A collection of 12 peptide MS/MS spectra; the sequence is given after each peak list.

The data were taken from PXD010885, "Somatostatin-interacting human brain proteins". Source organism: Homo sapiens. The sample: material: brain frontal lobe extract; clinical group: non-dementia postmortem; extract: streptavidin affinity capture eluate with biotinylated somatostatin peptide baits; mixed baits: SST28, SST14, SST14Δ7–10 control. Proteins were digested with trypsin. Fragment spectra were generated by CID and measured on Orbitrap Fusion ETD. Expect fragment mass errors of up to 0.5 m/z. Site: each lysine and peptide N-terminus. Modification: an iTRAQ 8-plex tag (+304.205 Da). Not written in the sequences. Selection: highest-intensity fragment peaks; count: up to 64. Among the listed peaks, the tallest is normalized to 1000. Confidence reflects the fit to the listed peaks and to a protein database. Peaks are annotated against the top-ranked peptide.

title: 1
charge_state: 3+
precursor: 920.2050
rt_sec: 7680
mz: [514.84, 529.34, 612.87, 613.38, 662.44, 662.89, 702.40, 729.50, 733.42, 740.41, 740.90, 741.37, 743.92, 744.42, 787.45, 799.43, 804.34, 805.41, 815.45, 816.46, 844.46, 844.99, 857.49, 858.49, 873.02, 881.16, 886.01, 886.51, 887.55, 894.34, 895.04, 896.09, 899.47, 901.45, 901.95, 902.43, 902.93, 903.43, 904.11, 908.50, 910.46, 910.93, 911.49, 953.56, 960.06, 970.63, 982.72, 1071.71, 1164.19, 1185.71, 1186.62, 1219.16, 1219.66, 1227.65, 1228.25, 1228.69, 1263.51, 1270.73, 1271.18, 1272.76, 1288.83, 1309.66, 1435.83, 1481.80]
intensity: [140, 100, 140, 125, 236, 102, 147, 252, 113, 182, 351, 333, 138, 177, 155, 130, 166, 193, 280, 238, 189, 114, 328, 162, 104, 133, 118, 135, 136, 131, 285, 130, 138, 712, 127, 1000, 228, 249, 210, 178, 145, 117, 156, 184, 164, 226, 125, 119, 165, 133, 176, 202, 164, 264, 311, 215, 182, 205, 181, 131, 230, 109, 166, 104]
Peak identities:
514.84,b3^2
529.34,y5
612.87,b5^2
662.44,b6^2
729.50,y7
787.45,b8^2
844.46,b9^2
857.49,y8
858.49,y8 M+1
895.04,b10^2
970.63,y9
1071.71,y10
1185.71,y11
1186.62,b16^2
1272.76,y12
1435.83,y13
First choice: QYKPVVYSNTIQSLAAIVR
How sure: 99%
PTMs: only the fixed ones
Error: -2.6 ppm
Share of listed intensity explained: 23%
Bond coverage: 11 of 18
Taxon: Homo sapiens

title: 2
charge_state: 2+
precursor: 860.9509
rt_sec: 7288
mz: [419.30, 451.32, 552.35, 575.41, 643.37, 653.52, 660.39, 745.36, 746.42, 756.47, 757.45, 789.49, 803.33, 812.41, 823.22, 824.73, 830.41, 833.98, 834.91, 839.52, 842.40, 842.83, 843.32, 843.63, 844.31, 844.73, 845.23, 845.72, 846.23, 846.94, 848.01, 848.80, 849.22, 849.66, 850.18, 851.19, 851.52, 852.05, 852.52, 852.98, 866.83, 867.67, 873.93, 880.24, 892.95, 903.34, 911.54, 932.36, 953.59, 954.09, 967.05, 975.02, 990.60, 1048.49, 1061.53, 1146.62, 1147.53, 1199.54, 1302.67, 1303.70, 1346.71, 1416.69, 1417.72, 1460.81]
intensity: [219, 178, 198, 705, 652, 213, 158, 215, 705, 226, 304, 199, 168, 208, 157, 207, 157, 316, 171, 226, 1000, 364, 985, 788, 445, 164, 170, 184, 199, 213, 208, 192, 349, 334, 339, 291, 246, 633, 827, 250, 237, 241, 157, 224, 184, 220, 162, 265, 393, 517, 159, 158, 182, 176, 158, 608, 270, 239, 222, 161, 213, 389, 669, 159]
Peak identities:
419.30,b1
575.41,y5
643.37,b3-NH3
660.39,b3
789.49,b4
803.33,y7
852.05,precursor-H2O^2
932.36,y8
1061.53,y9
1146.62,b7
1147.53,b7 M+1
1199.54,b8-H2O
1302.67,y11
1303.70,y11 M+1
First choice: NLQEEIDALESR
How sure: 90%
PTMs: only the fixed ones
Error: -4.3 ppm
Share of listed intensity explained: 23%
Bond coverage: 5 of 11
Taxon: Homo sapiens

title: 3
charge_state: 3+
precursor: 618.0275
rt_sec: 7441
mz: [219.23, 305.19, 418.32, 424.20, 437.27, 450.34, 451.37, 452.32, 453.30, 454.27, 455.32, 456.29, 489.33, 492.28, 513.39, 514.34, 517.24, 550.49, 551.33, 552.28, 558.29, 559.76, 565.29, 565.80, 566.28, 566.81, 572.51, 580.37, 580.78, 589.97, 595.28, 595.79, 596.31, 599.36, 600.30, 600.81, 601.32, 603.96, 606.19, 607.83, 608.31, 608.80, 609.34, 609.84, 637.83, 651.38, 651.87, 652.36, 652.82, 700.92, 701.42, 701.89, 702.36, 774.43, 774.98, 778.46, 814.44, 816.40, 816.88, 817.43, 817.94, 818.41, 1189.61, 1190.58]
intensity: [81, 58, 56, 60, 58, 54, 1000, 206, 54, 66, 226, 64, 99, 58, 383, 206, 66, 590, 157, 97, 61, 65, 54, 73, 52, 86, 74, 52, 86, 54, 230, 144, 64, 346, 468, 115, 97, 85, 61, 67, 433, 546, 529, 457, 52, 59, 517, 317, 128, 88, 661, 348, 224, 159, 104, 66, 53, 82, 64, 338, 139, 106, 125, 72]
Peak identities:
418.32,b1
451.37,y1
452.32,y1 M+1
454.27,y5^2
489.33,b2
550.49,y2
551.33,y2 M+1
558.29,a3
595.28,b8^2
651.87,b9^2
701.42,b10^2
778.46,y4
814.44,b5
1189.61,b8
1190.58,b8 M+1
First choice: LAPEVMEDLVK
How sure: 90%
PTMs: only the fixed ones
Error: -1.6 ppm
Share of listed intensity explained: 34%
Bond coverage: 8 of 10
Taxon: Homo sapiens

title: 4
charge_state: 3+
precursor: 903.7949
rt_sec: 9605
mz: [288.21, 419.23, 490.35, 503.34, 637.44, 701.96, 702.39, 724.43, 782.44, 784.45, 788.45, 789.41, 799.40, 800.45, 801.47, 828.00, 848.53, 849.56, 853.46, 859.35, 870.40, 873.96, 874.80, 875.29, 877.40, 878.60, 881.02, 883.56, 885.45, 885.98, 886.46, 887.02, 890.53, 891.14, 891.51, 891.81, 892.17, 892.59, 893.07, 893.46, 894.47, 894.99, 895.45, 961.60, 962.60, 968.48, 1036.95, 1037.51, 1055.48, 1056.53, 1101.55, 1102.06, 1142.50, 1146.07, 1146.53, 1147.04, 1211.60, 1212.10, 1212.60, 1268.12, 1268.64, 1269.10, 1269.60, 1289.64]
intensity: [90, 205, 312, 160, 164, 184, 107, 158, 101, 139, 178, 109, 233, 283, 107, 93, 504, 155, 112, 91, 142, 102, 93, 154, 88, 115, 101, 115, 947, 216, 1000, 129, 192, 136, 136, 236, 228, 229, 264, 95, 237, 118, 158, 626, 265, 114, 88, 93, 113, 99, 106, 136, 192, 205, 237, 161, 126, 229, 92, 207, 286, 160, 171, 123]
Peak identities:
288.21,y2
419.23,y3
490.35,y4
637.44,y5
701.96,b11-H2O^2
724.43,y6
784.45,b12^2
828.00,b13^2
848.53,b5
849.56,b5 M+1
853.46,y7
961.60,b6
962.60,b6 M+1
968.48,y8
1036.95,b17^2
1055.48,y9
1101.55,b18-H2O^2
1142.50,y10
1146.07,b19^2
1211.60,b20^2
1268.12,b21^2
1289.64,y11
First choice: ETVTILPGASFFSSDESFAMIR
How sure: 99%
PTMs: only the fixed ones
Error: -1.7 ppm
Share of listed intensity explained: 34%
Bond coverage: 13 of 21
Taxon: Homo sapiens

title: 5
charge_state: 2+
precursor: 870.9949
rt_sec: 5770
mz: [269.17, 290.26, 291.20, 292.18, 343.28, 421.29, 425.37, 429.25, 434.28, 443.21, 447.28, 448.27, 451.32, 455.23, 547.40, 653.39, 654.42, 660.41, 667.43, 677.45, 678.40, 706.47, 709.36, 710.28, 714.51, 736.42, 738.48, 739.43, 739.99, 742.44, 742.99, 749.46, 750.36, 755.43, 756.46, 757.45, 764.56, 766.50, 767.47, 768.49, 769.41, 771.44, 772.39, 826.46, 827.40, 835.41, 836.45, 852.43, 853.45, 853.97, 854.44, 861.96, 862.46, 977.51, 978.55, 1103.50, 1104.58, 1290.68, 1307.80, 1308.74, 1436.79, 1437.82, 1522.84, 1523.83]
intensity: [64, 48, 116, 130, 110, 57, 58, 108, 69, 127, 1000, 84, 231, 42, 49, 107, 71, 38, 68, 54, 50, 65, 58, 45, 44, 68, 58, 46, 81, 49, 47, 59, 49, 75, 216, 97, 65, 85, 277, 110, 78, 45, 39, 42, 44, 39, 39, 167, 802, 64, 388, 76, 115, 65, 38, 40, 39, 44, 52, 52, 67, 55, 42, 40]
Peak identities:
451.32,y1
660.41,y3-NH3
677.45,y3
764.56,y4
861.96,precursor-H2O^2
1307.80,y9
1308.74,y9 M+1
First choice: ELAEDDSILK
How sure: 90%
PTMs: only the fixed ones
Error: -0.8 ppm
Share of listed intensity explained: 8%
Bond coverage: 4 of 9
Taxon: Homo sapiens

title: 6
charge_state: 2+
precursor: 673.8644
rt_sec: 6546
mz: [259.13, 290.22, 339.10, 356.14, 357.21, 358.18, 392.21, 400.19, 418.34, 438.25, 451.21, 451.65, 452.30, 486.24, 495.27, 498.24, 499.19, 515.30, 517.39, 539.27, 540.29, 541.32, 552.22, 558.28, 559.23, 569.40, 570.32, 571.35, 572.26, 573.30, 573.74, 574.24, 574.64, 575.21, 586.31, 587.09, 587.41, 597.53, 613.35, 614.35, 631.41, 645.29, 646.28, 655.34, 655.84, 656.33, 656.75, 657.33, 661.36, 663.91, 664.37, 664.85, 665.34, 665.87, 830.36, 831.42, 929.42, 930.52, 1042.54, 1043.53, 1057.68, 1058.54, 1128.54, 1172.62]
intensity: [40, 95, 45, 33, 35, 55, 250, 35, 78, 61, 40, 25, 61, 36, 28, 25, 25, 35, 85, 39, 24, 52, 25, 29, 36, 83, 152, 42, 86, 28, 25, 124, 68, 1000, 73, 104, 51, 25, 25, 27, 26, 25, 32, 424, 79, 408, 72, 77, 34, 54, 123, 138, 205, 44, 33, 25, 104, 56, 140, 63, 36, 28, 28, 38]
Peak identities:
290.22,y2
418.34,b1
517.39,b2
664.85,precursor-H2O^2
830.36,y6
929.42,y7
930.52,y7 M+1
1057.68,b6
1058.54,b6 M+1
1172.62,b7
First choice: LVTFYEDR
How sure: 85%
PTMs: only the fixed ones
Error: -3.1 ppm
Share of listed intensity explained: 13%
Bond coverage: 4 of 7
Taxon: Homo sapiens

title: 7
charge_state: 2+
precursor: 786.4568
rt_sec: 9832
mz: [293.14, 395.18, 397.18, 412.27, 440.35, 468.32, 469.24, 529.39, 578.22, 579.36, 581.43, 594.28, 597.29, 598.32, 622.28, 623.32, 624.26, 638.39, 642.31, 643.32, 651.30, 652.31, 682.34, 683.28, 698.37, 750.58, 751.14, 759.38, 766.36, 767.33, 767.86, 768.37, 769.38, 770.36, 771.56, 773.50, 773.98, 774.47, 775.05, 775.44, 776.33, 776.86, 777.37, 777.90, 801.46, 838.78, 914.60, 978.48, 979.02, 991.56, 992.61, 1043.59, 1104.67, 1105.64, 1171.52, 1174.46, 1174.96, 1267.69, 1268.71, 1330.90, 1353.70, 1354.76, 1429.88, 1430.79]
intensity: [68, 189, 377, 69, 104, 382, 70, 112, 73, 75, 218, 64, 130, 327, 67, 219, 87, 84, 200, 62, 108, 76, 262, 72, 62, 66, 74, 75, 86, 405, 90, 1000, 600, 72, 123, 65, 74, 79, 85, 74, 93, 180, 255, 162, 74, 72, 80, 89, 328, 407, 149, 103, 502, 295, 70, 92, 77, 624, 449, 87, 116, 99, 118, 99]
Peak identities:
440.35,a1
468.32,b1
469.24,b1 M+1
529.39,y4
581.43,b2
638.39,b3
771.56,y6
773.50,a4
777.37,precursor-H2O^2
801.46,b4
914.60,b5
991.56,y8
992.61,y8 M+1
1043.59,b6
1104.67,y9
1105.64,y9 M+1
1171.52,b7
1267.69,b8-NH3
1268.71,b8-NH3 M+1
First choice: YLGYLEQLLR
How sure: 99%
PTMs: only the fixed ones
Error: -2.2 ppm
Share of listed intensity explained: 37%
Bond coverage: 7 of 9
Taxon: Bos taurus

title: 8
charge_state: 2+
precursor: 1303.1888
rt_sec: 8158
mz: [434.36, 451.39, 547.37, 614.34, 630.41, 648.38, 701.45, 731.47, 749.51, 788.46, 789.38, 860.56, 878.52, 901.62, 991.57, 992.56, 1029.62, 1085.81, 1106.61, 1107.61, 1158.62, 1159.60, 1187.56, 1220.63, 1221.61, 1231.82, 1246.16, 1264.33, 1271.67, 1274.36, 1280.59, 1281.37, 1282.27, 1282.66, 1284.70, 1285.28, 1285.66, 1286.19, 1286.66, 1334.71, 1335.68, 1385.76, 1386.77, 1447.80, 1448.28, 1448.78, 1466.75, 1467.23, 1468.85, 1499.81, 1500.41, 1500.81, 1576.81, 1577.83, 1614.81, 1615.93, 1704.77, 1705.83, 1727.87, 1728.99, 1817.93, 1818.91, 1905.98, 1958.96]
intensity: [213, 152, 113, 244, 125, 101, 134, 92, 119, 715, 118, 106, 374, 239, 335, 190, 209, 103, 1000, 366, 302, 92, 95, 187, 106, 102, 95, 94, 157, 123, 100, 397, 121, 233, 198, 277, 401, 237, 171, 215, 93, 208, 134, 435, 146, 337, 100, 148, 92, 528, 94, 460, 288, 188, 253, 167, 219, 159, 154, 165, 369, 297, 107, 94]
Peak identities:
434.36,b1
451.39,y1
547.37,b2
614.34,y2
630.41,b3-H2O
648.38,b3
701.45,y3
731.47,b4-H2O
749.51,b4
788.46,y4
789.38,y4 M+1
860.56,b5-H2O
878.52,b5
901.62,y5
991.57,b6
992.56,b6 M+1
1029.62,y6
1106.61,b7
1107.61,b7 M+1
1158.62,y7
1159.60,y7 M+1
1220.63,b8
1221.61,b8 M+1
1271.67,y8
1334.71,b9
1335.68,b9 M+1
1385.76,y9
1386.77,y9 M+1
1447.80,b10
1499.81,y10
1576.81,b11
1577.83,b11 M+1
1614.81,y11
1615.93,y11 M+1
1704.77,b12
1705.83,b12 M+1
1727.87,y12
1728.99,y12 M+1
1817.93,b13
1818.91,b13 M+1
First choice: ELTTEIDNNIEQISSYK
How sure: 99%
PTMs: only the fixed ones
Error: -4.4 ppm
Share of listed intensity explained: 69%
Bond coverage: 16 of 16
Taxon: Homo sapiens

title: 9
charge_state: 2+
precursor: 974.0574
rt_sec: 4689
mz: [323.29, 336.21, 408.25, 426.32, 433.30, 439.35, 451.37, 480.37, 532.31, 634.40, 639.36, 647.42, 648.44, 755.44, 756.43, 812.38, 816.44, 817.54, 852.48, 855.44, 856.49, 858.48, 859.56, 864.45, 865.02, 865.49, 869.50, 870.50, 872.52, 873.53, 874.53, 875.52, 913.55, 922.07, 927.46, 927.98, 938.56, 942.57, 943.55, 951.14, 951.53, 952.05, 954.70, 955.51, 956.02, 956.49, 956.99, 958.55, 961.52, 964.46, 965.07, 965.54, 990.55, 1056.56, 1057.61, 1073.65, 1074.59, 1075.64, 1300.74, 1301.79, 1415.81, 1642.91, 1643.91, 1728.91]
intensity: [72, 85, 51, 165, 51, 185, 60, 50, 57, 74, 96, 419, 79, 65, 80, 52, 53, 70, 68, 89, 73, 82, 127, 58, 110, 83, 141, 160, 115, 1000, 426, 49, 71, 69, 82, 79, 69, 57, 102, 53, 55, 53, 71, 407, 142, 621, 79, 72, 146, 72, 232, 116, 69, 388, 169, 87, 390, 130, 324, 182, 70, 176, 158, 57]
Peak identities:
451.37,y1
532.31,b3
639.36,y3
647.42,b4
648.44,b4 M+1
855.44,y5-H2O
873.53,y5
943.55,b8-H2O
961.52,b8
965.07,precursor-H2O^2
1056.56,b9-H2O or y7-NH3
1073.65,y7
1074.59,b9
1075.64,b9 M+1
1300.74,y10
1301.79,y10 M+1
1415.81,y11
First choice: GAVDGGLSIPHSTK
How sure: 99%
PTMs: only the fixed ones
Error: -2.3 ppm
Share of listed intensity explained: 42%
Bond coverage: 7 of 13
Taxon: Homo sapiens

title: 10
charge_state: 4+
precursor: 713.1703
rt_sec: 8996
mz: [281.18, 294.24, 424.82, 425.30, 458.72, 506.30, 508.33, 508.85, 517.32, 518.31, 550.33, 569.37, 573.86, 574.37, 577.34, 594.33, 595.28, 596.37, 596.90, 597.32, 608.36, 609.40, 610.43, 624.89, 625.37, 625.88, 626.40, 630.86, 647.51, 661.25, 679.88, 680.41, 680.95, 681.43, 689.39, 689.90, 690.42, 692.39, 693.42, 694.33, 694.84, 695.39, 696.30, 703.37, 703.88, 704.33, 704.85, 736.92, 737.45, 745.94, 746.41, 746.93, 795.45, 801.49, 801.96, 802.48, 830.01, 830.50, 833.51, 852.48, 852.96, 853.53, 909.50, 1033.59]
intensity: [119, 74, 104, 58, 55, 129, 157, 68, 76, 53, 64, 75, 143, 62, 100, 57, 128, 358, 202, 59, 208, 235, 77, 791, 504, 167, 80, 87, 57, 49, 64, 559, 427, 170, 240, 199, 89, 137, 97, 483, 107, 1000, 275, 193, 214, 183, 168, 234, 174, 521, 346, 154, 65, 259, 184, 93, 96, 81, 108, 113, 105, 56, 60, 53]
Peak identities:
424.82,y5^2
506.30,a3
577.34,y3-H2O
595.28,y3
596.37,y8^2
624.89,y9^2
647.51,b4
680.41,b11^2
689.39,y10^2
692.39,y4
736.92,b12^2 or y11-H2O^2
745.94,y11^2
795.45,y12^2
801.49,b13^2
830.01,b14^2
833.51,b6
852.48,y13^2
1033.59,b8
First choice: ASAISVTVLNVIEGPVFRPGSK
How sure: 98%
PTMs: only the fixed ones
Error: -4.0 ppm
Share of listed intensity explained: 35%
Bond coverage: 12 of 21
Taxon: Homo sapiens

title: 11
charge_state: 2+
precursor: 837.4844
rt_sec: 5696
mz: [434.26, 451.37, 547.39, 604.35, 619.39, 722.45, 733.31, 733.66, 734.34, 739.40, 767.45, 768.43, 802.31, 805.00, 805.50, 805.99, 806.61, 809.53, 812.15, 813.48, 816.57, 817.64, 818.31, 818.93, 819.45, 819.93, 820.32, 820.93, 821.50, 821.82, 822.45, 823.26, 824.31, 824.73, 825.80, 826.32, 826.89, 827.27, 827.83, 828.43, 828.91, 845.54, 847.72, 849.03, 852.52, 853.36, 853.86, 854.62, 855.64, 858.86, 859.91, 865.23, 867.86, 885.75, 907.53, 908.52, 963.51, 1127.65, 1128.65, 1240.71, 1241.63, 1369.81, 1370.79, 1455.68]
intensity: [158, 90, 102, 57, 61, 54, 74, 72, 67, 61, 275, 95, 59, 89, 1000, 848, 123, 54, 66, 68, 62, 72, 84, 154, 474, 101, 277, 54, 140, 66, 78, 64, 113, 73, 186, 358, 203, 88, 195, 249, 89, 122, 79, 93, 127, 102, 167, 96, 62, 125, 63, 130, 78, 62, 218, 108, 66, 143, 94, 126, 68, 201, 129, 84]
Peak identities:
434.26,b1
451.37,y1
547.39,b2
604.35,b3
739.40,a4
767.45,b4
768.43,b4 M+1
828.43,precursor-H2O^2
907.53,y5
908.52,y5 M+1
963.51,b6
1127.65,y7
1128.65,y7 M+1
1240.71,y8
1241.63,y8 M+1
First choice: EIGYPVM(+15.99)IK
How sure: 90%
PTMs: oxidation on M7
Error: -8.4 ppm
Share of listed intensity explained: 21%
Bond coverage: 6 of 8
Taxon: Homo sapiens

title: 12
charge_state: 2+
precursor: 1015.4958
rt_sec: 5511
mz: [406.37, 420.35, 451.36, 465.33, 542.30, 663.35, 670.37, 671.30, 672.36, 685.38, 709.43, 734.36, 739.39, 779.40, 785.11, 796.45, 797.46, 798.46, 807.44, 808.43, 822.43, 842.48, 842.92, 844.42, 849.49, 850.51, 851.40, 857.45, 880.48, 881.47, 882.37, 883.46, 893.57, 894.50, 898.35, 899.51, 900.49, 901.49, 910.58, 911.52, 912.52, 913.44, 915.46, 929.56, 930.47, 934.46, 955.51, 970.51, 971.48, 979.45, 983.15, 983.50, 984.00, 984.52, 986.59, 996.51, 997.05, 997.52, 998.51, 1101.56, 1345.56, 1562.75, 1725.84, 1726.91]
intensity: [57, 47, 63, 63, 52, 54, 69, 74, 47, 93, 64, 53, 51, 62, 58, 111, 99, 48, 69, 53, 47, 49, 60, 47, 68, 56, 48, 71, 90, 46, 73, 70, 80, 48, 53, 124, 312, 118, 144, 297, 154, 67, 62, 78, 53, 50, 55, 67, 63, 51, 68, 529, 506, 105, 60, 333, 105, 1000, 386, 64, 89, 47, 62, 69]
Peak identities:
451.36,y1
465.33,y5^2
685.38,y3
857.45,b4
911.52,y5-H2O
912.52,y5-H2O M+1
929.56,y5
930.47,y5 M+1
986.59,b5
1101.56,b6
1345.56,b8
1562.75,y10
First choice: YLM(+15.99)EEDEDAYK
How sure: 90%
PTMs: oxidation on M3
Error: -2.0 ppm
Share of listed intensity explained: 15%
Bond coverage: 6 of 10
Taxon: Homo sapiens